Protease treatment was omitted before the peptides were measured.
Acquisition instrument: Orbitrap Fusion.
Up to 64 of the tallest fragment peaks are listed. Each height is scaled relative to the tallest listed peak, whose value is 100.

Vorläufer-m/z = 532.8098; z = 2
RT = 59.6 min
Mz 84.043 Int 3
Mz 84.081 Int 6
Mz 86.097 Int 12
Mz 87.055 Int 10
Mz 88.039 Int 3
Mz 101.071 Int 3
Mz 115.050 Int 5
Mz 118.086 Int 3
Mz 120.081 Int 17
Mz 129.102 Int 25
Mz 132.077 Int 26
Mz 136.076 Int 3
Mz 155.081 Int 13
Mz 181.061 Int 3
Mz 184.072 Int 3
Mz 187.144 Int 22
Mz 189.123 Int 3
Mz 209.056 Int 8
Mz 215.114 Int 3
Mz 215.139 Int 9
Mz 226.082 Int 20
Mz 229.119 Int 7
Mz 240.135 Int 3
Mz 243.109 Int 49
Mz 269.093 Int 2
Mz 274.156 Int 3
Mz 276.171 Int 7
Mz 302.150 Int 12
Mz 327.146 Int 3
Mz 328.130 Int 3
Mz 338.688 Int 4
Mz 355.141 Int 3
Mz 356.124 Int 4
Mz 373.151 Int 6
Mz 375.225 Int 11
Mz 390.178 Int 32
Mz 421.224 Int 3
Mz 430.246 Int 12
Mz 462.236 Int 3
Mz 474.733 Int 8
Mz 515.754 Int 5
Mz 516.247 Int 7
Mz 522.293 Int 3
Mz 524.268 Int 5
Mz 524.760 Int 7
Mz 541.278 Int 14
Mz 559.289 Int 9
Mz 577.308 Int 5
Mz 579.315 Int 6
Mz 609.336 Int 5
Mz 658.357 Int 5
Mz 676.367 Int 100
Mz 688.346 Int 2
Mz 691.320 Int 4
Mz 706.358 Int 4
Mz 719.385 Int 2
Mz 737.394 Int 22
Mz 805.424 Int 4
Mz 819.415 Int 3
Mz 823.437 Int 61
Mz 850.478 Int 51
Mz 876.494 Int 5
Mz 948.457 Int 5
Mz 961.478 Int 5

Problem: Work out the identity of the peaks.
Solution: imm Q-NH3 84.043, imm L/I 86.097, imm Q 101.071, imm Y 136.076, a2+ 187.144, y2+ 189.123, b2+ 215.139, y5+ 609.336, y6-H2O+ 719.385, y6+ 737.394, y7+ 850.478, b7+ 876.494

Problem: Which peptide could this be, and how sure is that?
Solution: TLIQRTYGL - 0.99
Another precursor seems to contribute: NQFPGFKEV (2+), giving y1+ 118.086, b2+ 243.109, y3+ 375.225, b3+ 390.178, y4+ 522.293, y5+ 579.315, y6+ 676.367, b6+ 691.320, b7+ 819.415, y7+ 823.437, b8+ 948.457